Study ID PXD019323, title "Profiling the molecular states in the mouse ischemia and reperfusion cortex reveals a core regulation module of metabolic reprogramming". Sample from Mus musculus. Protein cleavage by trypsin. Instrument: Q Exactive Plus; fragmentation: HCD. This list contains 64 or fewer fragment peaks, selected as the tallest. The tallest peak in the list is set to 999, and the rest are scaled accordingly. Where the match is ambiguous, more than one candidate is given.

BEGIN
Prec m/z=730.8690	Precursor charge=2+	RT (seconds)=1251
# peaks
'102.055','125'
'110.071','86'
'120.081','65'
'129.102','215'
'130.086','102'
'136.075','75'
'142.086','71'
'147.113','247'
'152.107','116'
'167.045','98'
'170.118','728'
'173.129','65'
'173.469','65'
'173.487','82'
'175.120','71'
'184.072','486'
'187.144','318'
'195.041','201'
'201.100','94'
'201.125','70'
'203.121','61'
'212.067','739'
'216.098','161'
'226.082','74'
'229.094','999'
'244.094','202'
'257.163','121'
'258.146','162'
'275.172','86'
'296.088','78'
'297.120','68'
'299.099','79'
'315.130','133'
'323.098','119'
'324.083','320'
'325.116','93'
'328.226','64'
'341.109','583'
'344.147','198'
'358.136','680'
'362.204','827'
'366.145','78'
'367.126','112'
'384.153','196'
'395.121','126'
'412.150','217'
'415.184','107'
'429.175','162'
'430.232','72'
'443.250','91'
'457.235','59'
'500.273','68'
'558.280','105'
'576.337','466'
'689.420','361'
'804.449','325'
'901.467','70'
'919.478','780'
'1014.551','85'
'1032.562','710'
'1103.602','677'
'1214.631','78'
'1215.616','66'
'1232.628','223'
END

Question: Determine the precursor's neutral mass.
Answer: 1459.723 Da, obtained as 2 × (m/z − 1.00728).

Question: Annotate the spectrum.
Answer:
147.113  y1 +K
275.172  y2 +Q
362.204  y3 +S
576.337  y4 +K[hydroxyisobutyryl]
689.420  y5 +L
804.449  y6 +D
919.478  y7 +D
1032.562  y8 +L
1103.602  y9 +A
1232.628  y10 +E
229.094  b2 +NN
358.136  b3 +E
429.175  b4 +A
129.102  y1-H2O
130.086  y1-NH3
257.163  y2-H2O
258.146  y2-NH3
901.467  y7-H2O
1014.551  y8-H2O
1214.631  y10-H2O
1215.616  y10-NH3
212.067  b2-NH3
341.109  b3-NH3
412.150  b4-NH3
201.100  a2
216.098  int SQ
226.082  int NE-H2O
244.094  int NE
297.120  int NEA-H2O
315.130  int NEA
328.226  int LK[hydroxyisobutyryl]
344.147  int LDD
415.184  int ALDD
430.232  int K[hydroxyisobutyryl]SQ
443.250  int DLK[hydroxyisobutyryl]
558.280  int DDLK[hydroxyisobutyryl]
102.055  immonium E

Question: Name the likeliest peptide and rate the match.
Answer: {"NNEALDDLK[hydroxyisobutyryl]SQK": "90%"}

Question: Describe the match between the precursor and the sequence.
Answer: That is an error of +5.5 ppm, since the calculated m/z is 730.8650.